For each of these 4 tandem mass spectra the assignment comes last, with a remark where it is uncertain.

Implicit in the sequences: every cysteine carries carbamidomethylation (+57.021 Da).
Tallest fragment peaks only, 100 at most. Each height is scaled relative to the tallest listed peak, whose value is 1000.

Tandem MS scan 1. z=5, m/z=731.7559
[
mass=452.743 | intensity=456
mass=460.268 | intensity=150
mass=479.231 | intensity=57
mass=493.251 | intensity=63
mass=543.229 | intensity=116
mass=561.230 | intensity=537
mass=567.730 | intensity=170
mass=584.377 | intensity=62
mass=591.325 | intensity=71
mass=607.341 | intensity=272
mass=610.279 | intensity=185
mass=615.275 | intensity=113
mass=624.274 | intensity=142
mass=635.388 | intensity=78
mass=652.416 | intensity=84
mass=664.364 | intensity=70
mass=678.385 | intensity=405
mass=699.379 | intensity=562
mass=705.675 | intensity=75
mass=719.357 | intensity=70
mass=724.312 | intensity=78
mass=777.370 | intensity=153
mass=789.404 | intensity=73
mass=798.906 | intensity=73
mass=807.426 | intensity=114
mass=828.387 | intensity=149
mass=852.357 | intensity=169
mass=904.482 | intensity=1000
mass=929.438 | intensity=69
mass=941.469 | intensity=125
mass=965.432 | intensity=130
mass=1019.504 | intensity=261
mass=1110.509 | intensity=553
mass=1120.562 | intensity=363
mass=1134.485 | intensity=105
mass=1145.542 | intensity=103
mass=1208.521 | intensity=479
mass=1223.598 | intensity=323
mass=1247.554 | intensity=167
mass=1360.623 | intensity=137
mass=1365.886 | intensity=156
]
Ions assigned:
y8++ 452.743
y4 460.268
b6-NH3 479.231
int(PGGSFD) 561.230
b7-H2O 591.325
y5 607.341
y6 678.385
y7-H2O 789.404
y7 807.426
y8 904.482
y9 1019.504
y10 1120.562
b12 1134.485
b13 1247.554
b14 1360.623
Proposed peptides:
#1 VAGNGPLGEAEDLLYPGGSFDPLGLATDPEAFAELK, carrying an aluminium ion in place of three protons (+23.958 Da) at an undetermined site - tentative

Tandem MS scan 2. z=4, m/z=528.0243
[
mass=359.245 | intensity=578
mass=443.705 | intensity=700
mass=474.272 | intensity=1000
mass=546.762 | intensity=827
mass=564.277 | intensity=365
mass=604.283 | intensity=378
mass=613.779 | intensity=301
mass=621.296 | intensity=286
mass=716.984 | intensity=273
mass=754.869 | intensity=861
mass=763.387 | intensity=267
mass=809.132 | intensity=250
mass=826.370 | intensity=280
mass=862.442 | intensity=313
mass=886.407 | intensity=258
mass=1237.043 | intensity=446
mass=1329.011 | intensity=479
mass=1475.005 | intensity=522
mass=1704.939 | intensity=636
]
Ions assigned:
y3 359.245
y8++ 443.705
y10++ 564.277
y11++ 621.296
y14-NH3++ 754.869
y8 886.407
Proposed peptides:
#1 ALTNAIGNLNLQGPYADALR with an aluminium ion in place of three protons (+23.958 Da) (unlocalised) - tentative

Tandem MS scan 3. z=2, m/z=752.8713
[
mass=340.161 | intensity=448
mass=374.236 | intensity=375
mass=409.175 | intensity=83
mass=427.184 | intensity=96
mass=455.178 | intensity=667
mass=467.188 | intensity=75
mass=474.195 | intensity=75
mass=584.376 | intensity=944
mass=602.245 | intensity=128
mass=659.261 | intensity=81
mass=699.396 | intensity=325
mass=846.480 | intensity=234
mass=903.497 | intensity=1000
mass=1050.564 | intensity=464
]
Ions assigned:
b4 455.178
b5 602.245
b6 659.261
y7 846.480
y8 903.497
y9 1050.564
Proposed peptides:
#1 HMEGFGVHTYTLI - speculative

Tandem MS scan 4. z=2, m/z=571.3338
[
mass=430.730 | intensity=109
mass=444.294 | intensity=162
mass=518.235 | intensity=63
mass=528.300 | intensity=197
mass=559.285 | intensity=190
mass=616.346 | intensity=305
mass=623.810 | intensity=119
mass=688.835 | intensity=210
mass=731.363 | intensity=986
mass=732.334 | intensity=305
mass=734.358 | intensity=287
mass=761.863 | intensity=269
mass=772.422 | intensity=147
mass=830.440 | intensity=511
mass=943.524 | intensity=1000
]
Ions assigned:
y4 444.294
y6 616.346
y8 830.440
y9 943.524
Proposed peptides:
#1 VVLVDGDGIVR - firm

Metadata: Species: Arabidopsis thaliana. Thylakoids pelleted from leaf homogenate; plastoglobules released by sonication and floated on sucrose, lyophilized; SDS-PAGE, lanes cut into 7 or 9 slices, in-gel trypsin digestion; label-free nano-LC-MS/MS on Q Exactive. Proteolysis was carried out with trypsin. Instrument | Q Exactive.